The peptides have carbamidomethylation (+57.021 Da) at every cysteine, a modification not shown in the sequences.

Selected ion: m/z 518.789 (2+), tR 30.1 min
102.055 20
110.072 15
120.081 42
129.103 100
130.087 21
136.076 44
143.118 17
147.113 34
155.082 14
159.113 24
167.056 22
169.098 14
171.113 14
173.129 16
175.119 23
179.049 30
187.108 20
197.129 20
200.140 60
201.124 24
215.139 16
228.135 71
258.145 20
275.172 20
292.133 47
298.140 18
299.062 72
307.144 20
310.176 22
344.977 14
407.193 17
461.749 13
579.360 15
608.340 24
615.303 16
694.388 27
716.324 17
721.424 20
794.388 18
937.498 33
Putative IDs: {"VSELGYIQK": "secure, 99%"}
PTMs: none; Monoisotopic mass: 1035.5601 Da; Cleavages seen: 6 of 8; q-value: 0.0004; Measured neutral mass: 1035.563 Da; Residues whose order the peaks leave open: G5-I7
Annotated peaks:
| m/z | ion |
|---|---|
| 129.10 | y(1)-18 |
| 136.08 | imm(Y) |
| 147.11 | y(1) |
| 937.50 | y(8) |
| 608.34 | y(5) |
| 159.11 | a(2) |
| 130.09 | y(1)-17 |
| 102.06 | imm(E) |
| 721.42 | y(6) |
| 258.15 | y(2)-17 |
| 275.17 | y(2) |
| 187.11 | b(2) |
| 298.14 | b(3)-18 |
| 169.10 | b(2)-18 |

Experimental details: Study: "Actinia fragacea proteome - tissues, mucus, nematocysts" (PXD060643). The analysed material came from Actinia fragacea. Conditions of this sample: extract: SDT buffer protein extract, trypsin digest. Digestion was done with trypsin. Acquisition details: instrument Q Exactive HF, fragmentation HCD.